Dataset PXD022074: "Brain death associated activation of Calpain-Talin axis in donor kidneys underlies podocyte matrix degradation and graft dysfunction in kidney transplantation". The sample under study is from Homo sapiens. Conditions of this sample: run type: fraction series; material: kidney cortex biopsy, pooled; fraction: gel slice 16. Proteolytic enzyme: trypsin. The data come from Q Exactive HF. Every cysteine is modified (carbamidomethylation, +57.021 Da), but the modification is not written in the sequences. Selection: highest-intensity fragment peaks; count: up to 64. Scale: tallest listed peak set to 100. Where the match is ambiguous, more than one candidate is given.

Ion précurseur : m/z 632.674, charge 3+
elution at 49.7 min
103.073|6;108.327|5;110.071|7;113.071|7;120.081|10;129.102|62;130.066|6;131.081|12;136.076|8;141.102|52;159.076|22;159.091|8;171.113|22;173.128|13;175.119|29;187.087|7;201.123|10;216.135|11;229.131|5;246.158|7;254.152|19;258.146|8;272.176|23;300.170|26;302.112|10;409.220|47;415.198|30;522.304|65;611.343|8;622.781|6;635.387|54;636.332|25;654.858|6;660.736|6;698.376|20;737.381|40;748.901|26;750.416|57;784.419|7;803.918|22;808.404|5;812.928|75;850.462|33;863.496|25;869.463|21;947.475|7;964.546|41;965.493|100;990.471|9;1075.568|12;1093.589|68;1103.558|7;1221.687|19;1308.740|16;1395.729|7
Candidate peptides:
* ASIGATSSKETLDILYAR, probability 99%
Mods: none | Elemental formula: C82H138N22O29 | Theoretical neutral mass: 1895.0000 Da | Share of listed intensity explained: 59% | Bond coverage: 16 of 17 | From protein: Citramalyl-CoA lyase, mitochondrial (CLYBL, Q8N0X4) | Stretches of unproven order: A1-S2
Fragment assignments: 175.119 y(1) +R; 246.158 y(2) +A; 409.220 y(3) +Y; 522.304 y(4) +L; 635.387 y(5) +I; 750.416 y(6) +D; 863.496 y(7) +L; 964.546 y(8) +T; 1093.589 y(9) +E; 1221.687 y(10) +K; 611.343 y(10)^2; 654.858 y(11)^2 +S; 1395.729 y(12) +S; 698.376 y(12)^2; 748.901 y(13)^2 +T; 784.419 y(14)^2 +A; 812.928 y(15)^2 +G; 869.463 y(16)^2 +I; 159.076 b(2) +AS; 229.131 y(2)-NH3; 1075.568 y(9)-H2O; 803.918 y(15)-H2O^2; 254.152 b(3)-H2O; 131.081 a(2); 171.113 internal IG; 173.128 internal SI-CO; 201.123 internal SI; 216.135 internal SK; 258.146 internal KE; 136.076 imm. Y
Likely co-fragmented peptide: LWDLTTGTTTR (2+), giving 300.170 b(2); 415.198 b(3); 636.332 y(6); 737.381 y(7); 850.462 y(8); 965.493 y(9)